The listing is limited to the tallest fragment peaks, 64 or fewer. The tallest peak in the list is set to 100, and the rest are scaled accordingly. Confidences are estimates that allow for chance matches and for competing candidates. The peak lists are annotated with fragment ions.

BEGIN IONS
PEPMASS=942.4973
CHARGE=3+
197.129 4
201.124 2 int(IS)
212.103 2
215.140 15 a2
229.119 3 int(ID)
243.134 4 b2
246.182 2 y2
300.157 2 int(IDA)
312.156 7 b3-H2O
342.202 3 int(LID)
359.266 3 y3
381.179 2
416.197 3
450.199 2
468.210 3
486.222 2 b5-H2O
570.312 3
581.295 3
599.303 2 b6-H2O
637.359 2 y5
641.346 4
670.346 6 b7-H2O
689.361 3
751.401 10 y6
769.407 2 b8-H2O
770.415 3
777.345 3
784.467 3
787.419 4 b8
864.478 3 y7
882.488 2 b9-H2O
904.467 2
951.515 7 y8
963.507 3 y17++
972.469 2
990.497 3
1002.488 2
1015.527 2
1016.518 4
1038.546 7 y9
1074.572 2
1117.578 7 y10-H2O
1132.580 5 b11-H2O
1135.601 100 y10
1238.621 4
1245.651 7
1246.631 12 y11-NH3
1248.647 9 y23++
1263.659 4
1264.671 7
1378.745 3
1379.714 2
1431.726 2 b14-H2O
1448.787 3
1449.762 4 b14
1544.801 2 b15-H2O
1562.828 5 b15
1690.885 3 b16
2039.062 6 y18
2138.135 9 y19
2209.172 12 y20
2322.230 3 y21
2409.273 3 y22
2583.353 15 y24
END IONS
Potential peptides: {"EISSSLAVLDLIDAIQPSSINYDLVK with a sodium ion in place of a proton (+21.982 Da); the site is not settled": 0.90}
Observed mass: 2824.470 Da

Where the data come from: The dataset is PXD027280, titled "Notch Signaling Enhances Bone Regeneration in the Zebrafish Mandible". The sample is from Danio rerio. Experimental condition: material: regenerating mandible tissue. Protease for the digest: trypsin. Data acquired on Q Exactive HF. Note that fragments of known charge are reported as if singly charged.